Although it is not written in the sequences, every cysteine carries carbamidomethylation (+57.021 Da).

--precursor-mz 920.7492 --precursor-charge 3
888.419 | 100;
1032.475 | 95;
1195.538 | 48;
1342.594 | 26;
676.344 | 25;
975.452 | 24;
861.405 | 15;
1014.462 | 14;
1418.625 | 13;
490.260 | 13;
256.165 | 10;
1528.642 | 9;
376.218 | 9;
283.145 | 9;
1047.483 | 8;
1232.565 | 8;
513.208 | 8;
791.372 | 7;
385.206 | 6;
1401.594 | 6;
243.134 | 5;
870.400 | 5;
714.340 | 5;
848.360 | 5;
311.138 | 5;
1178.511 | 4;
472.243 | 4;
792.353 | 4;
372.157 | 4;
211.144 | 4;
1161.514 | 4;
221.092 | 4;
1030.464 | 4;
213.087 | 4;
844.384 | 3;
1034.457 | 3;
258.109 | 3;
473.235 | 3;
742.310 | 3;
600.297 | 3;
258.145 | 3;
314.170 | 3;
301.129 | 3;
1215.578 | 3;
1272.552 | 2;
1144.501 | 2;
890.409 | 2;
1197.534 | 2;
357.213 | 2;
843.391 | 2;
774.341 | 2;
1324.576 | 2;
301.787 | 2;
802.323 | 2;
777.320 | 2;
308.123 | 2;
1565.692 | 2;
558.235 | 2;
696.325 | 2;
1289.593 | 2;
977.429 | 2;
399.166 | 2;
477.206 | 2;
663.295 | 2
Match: AALESGANFWNAGEFYGSPDWNTQK (confidence 99%)
Calculated mass: 2759.2252 Da
Mass error: +0.2 ppm
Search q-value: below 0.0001
Residues whose order the peaks leave open: A1-L3, G6-A7, T23-K25
Peak annotations:
213.087,internal-PD
221.092,internal-YG
243.134,internal-LE
256.165,b3
258.109,internal-AGE
258.145,y2-NH3
283.145,internal-FY-CO
301.129,internal-WN
308.123,internal-YGS
311.138,internal-FY
314.170,internal-ALE
357.213,a4
376.218,y3
385.206,b4
399.166,internal-PDW
472.243,b5
473.235,y4-NH3
490.260,y4
513.208,internal-PDWN
600.297,b7
663.295,y11-NH3++
676.344,y5
696.325,b8-H2O
714.340,b8
742.310,internal-PDWNTQ
774.341,y6-NH3
791.372,y6
843.391,b9-H2O
844.384,b9-NH3
848.360,y15-H2O++
861.405,b9
870.400,y7-H2O
888.419,y7
975.452,y8
1014.462,y9-H2O
1030.464,b10-NH3
1032.475,y9
1047.483,b10
1144.501,b11-NH3
1161.514,b11
1178.511,y10-NH3
1195.538,y10
1232.565,b12
1272.552,b13-NH3
1289.593,b13
1324.576,y11-H2O
1342.594,y11
1401.594,b14-NH3
1418.625,b14
1528.642,y13
1565.692,b15

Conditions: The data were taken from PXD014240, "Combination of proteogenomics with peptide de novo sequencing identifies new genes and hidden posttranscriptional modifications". Source organism: Sordaria macrospora. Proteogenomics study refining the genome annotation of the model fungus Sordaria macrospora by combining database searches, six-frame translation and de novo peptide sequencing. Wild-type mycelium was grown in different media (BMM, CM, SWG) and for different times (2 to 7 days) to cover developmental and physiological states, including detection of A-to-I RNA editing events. Recorded for this sample: strain: R19027 (wild type); genotype: wild type; genome: PRJNA391581; material: mycelium; time: 7 days; medium: BMM liquid medium; method: trypsin digestion, pH 8. Proteins were cut into peptides with trypsin.